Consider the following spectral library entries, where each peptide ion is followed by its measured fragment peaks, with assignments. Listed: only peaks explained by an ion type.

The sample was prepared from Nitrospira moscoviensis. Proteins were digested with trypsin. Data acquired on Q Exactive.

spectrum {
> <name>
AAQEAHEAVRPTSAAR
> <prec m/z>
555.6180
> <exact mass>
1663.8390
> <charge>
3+
m/e | abundance | ion
----- | ----- | -----
115.086 | 49 | a2
143.081 | 38 | b2
158.091 | 5 | y1-NH3
172.106 | 4 | int AQ-CO
173.091 | 6 | int EA-CO
175.118 | 36 | y1
183.075 | 9 | int EA-H2O
200.102 | 14 | int AQ
201.086 | 5 | int EA
209.102 | 8 | int AH
229.129 | 4 | y2-NH3
240.097 | 5 | int QE-H2O
258.108 | 9 | int QE
271.139 | 17 | b3
329.143 | 5 | int AQE
338.145 | 6 | int EAH
379.717 | 6 | y7++
400.183 | 6 | b4
464.768 | 29 | y9++
529.290 | 44 | y10++
531.940 | 14 | y15+++
532.271 | 18 | b10++
589.308 | 7 | y11-NH3++
597.820 | 63 | y11++
602.323 | 26 | y6
633.336 | 100 | y12++
688.855 | 14 | y13-H2O++
697.856 | 82 | y13++
753.376 | 34 | y14-NH3++
761.886 | 37 | y14++
797.407 | 12 | y15++
1040.542 | 5 | y10-NH3
}
How sure: very high

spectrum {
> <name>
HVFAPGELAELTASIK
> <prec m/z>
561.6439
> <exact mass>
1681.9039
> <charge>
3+
m/e | abundance | ion
----- | ----- | -----
120.081 | 100 | imm(F)
129.103 | 75 | y1-H2O
130.087 | 18 | y1-NH3
147.113 | 26 | y1
209.140 | 22 | a2
237.135 | 18 | b2
242.113 | 8 | int TAS-H2O
260.124 | 6 | int TAS
260.197 | 7 | y2
284.126 | 20 | int PGE
314.174 | 7 | int ELA
347.230 | 14 | y3
366.194 | 14 | b3-H2O
384.207 | 14 | b3
418.266 | 14 | y4
455.241 | 45 | b4
519.312 | 20 | y5
609.314 | 10 | b6
632.403 | 17 | y6
738.357 | 52 | b7
761.439 | 18 | y7
832.479 | 21 | y8
}
How sure: very high

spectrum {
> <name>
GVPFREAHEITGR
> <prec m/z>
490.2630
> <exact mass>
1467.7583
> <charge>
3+
m/e | abundance | ion
----- | ----- | -----
102.056 | 4 | imm(E)
110.072 | 35 | imm(H)
112.088 | 5 | imm(R-NH3)
120.081 | 89 | imm(F)
129.103 | 100 | a2
131.082 | 2 | int TG-CO
141.066 | 2 | int TG-H2O
157.098 | 6 | b2
157.109 | 3 | y1-H2O
158.092 | 6 | y1-NH3
159.077 | 5 | int TG
169.134 | 3 | int VP-CO
175.120 | 29 | y1
187.144 | 9 | int IT-CO
197.129 | 5 | int VP
209.104 | 3 | int AH
215.140 | 6 | int IT
217.134 | 5 | int PF-CO
232.141 | 4 | y2
245.128 | 2 | int PF
316.163 | 4 | y3-NH3
333.189 | 10 | y3
438.231 | 3 | y11+++
446.274 | 18 | y4
448.219 | 2 | y8-NH3++
481.239 | 4 | int HEIT
504.254 | 8 | int FREA
530.274 | 2 | int PFRE
557.307 | 3 | y5-H2O
575.314 | 13 | y5
608.311 | 4 | y10++
648.329 | 7 | y11-NH3++
656.843 | 29 | y11++
712.371 | 4 | y6
738.365 | 6 | int PFREAH
}
How sure: very high